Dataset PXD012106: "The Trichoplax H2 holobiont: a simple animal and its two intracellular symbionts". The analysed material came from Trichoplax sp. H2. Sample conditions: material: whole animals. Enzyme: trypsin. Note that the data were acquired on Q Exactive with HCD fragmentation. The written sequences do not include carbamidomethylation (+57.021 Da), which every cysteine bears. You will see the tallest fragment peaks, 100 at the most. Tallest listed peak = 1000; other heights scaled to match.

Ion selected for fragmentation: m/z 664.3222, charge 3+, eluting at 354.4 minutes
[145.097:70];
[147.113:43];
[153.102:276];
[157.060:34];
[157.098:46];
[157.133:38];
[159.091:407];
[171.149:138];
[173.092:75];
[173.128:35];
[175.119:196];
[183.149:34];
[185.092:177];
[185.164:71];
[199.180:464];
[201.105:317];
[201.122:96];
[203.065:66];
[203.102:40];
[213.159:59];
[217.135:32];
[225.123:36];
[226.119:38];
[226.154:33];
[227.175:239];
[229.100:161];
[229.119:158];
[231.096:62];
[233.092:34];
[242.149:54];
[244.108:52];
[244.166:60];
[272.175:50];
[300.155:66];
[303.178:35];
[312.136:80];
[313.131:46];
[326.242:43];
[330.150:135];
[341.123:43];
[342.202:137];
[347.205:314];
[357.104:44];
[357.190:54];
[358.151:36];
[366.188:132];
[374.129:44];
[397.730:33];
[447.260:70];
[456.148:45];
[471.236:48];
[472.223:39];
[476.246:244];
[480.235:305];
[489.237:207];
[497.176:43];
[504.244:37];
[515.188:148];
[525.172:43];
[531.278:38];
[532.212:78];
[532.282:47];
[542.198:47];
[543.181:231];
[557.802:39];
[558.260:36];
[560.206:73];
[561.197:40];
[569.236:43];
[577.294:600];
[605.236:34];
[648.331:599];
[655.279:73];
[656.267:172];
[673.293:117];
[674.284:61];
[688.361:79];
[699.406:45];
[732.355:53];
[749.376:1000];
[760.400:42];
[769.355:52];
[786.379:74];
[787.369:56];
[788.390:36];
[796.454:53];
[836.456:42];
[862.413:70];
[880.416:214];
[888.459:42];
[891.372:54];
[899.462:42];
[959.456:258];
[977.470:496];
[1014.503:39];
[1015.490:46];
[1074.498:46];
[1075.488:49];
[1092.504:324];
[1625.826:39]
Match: SDNGWIIIDPMTATETAR
Estimated probability: 99%
Other possibilities: none in contention
PTMs: none
Error: -0.9 ppm
Share of listed intensity explained: 75%
Backbone bonds with an ion: 14 of 17
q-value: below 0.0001
Protein: Metallo-beta-lactamase domain-containing protein (TRIADDRAFT_37642, B3RTI2)
Protein positions: 118-135
Measured neutral mass: 1989.945 Da
Stretches of unproven order: S1-D2, N3-G4, T16-A17
Matched peaks: y1 at 175.119, y3 at 347.205, y4 at 476.246, y5 at 577.294, y6 at 648.331, y7 at 749.376, y8 at 880.416, y9 at 977.470, y9++ at 489.237, y10 at 1092.504, b2 at 203.065, b4 at 374.129, b5 at 560.206, b6 at 673.293, b7 at 786.379, b8 at 899.462, y7-NH3 at 732.355, y7-H2O++ at 366.188, y8-H2O at 862.413, y9-H2O at 959.456, y9-H2O++ at 480.235, y10-H2O at 1074.498, b4-NH3 at 357.104, b5-H2O at 542.198, b5-NH3 at 543.181, b6-H2O at 655.279, b6-NH3 at 656.267, b7-NH3 at 769.355, a5 at 532.212, internal TA-CO at 145.097, internal TA at 173.092, internal II-CO at 199.180, internal PM-CO at 201.105, internal ID-CO at 201.122, internal TE-CO at 203.102, internal II at 227.175, internal PM at 229.100, internal ID at 229.119, internal TE at 231.096, internal GW at 244.108, internal PMT-H2O at 312.136, internal PMT at 330.150, internal IID at 342.202, internal GWI at 357.190, internal NGW at 358.151, internal NGWI at 471.236, immonium W at 159.091